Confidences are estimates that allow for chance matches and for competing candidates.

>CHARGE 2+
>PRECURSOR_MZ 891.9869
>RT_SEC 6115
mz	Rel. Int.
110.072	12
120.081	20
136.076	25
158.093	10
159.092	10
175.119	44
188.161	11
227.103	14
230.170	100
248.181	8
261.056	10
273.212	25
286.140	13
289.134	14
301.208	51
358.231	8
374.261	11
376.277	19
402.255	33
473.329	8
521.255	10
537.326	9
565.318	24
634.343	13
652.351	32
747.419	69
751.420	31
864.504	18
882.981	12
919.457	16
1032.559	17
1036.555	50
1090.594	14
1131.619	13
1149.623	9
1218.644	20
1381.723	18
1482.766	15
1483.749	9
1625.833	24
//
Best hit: (tmt)-ATYSVLGDILGSAMR, firm, 99%
Chemical formula: C75[13C]4H132N19[15N]O24S
Calculated mass: 1781.9549 Da
Mass error: +2.5 ppm
Intensity explained: 80%
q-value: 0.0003
Protein's organism: Felis catus
Measured neutral mass: 1781.959 Da
Peak identities:
m/z 136.076: immonium Y
m/z 158.093: y1-NH3
m/z 175.119: y1
m/z 230.170: cleaved tag
m/z 273.212: a1
m/z 286.140: internal LGD
m/z 289.134: y2-NH3
m/z 301.208: b1
m/z 374.261: a2
m/z 402.255: b2
m/z 521.255: y5
m/z 537.326: a3
m/z 565.318: b3
m/z 634.343: y6
m/z 652.351: b4
m/z 747.419: y7
m/z 751.420: b5
m/z 864.504: b6
m/z 882.981: precursor-H2O++
m/z 919.457: y9
m/z 1032.559: y10
m/z 1036.555: b8
m/z 1131.619: y11
m/z 1218.644: y12
m/z 1381.723: y13
m/z 1482.766: y14

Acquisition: Sample from Felis catus. Experimental condition: material: serum. Protease used: trypsin. Spectra were acquired on Q Exactive.